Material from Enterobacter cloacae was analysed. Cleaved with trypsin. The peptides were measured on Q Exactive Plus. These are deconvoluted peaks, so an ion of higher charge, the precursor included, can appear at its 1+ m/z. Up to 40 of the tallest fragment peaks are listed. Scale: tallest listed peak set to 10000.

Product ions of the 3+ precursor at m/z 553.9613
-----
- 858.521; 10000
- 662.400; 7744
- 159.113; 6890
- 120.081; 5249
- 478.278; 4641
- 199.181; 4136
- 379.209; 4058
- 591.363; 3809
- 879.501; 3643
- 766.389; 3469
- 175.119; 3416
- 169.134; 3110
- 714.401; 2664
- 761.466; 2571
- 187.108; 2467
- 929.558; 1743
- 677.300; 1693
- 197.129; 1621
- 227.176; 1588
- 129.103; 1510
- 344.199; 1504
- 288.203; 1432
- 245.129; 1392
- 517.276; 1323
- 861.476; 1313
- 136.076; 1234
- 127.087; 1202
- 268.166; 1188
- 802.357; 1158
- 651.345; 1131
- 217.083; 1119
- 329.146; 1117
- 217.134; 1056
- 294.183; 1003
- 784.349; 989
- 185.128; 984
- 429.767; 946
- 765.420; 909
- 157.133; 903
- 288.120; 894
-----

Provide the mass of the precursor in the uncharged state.
Multiplying (m/z − 1.00728) by 3 gives a neutral mass of 1658.862 Da.

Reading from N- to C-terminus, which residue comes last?
Residue: arginine (R).

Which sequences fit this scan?
SVSEAEQAPVALVFGR (prob. 99%)

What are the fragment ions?
| m/z | ion |
|---|---|
| 175.119 | y1+ +R |
| 379.209 | y3+ +FG |
| 478.278 | y4+ +V |
| 591.363 | y5+ +L |
| 662.400 | y6+ +A |
| 761.466 | y7+ +V |
| 858.521 | y8+ +P |
| 429.767 | y8++ |
| 929.558 | y9+ +A |
| 187.108 | b2+ +SV |
| 802.357 | b8+ |
| 784.349 | b8-H2O+ |
| 159.113 | a2+ |
| 157.133 | AL-CO internal |
| 169.134 | PV-CO internal |
| 185.128 | AL internal |
| 197.129 | PV internal |
| 217.083 | SE internal |
| 268.166 | APV internal |
| 288.120 | SEA internal |
| 329.146 | AEQ internal |
| 120.081 | immonium F |

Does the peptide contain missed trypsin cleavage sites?
No, none.

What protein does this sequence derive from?
tRNA (cytidine/uridine-2'-O-)-methyltransferase TrmJ (trmJ, A0A3R8Z8T2), residues 100 to 115.

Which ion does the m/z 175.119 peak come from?
The ion y1+ accounts for m/z 175.119: the last residue (R), charge 1+.

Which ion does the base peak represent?
Peak at m/z 858.521, assigned y8+: the last 8 residues (PVALVFGR), charge 1+.